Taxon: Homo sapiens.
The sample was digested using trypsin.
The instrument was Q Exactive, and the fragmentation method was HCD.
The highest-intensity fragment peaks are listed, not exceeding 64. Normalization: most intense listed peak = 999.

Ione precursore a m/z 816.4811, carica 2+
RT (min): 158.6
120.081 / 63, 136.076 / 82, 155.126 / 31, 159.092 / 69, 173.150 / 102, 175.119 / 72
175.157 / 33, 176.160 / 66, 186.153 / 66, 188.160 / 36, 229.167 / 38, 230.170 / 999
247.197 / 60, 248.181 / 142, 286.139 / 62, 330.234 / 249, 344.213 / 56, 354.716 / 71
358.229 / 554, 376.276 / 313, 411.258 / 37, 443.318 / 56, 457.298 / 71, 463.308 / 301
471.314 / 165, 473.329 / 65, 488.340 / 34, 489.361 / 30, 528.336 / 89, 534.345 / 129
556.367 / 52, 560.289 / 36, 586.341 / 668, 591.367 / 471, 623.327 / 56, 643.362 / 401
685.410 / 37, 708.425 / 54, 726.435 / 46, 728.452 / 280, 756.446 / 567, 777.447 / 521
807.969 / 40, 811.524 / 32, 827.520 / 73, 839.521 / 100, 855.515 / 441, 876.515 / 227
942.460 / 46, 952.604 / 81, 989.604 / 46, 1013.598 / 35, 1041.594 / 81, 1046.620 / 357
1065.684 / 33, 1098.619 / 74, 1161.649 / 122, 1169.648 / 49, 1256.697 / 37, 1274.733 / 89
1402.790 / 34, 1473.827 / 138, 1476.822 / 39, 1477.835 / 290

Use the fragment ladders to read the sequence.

Given a precursor m/z of 816.4811 and a charge of 2+, the neutral mass equals 1630.948 Da.

The y series is read from the C-terminus and starts from water plus a proton (19.018):
y1 376.276: +357.258 = K(+229.16)
y2 463.308: +87.032 = S
y3 534.345: +71.037 = A
y4 591.367: +57.022 = G
y5 777.447: +186.080 = W
y6 876.515: +99.068 = V
y7 989.604: +113.089 = L/I
y8 1046.620: +57.016 = G
y9 1161.649: +115.029 = D
y10 1274.733: +113.084 = L/I
Last y -> MH+ (whole peptide): 357.22 = Q with the terminal +229.16

The b ladder begins at 1.007 (a proton) and is read from the N-terminus:
b1 358.229: +357.222 = Q with the terminal +229.16
b2 471.314: +113.085 = L/I
b3 586.341: +115.027 = D
b4 643.362: +57.021 = G
b5 756.446: +113.084 = L/I
b6 855.515: +99.069 = V
b7 1041.594: +186.079 = W
b8 1098.619: +57.025 = G
b9 1169.648: +71.029 = A
b10 1256.697: +87.049 = S
What remains between the final b ion and the whole peptide (MH+, less water)? 357.25 = K(+229.16)

Calculated mass 1630.945 Da; matched peptide (+229.16)-QLDGLVWGASK(+229.16). Caveat: nothing in these steps tells L from I.

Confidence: near certain
Assigned peaks: W immonium = 159.092; whole tag = 230.170; internal LDG = 286.139; a(1) = 330.234; b(1) = 358.229; y(1) = 376.276; a(2) = 443.318; y(2) = 463.308; b(2) = 471.314; y(3) = 534.345; b(3) = 586.341; y(4) = 591.367; b(4) = 643.362; a(5) = 728.452; b(5) = 756.446; y(5) = 777.447; p-17^2+ = 807.969; a(6) = 827.520; b(6) = 855.515; y(6) = 876.515; y(7) = 989.604; a(7) = 1013.598; b(7) = 1041.594; y(8) = 1046.620; b(8) = 1098.619; y(9) = 1161.649; b(9) = 1169.648; b(10) = 1256.697; y(10) = 1274.733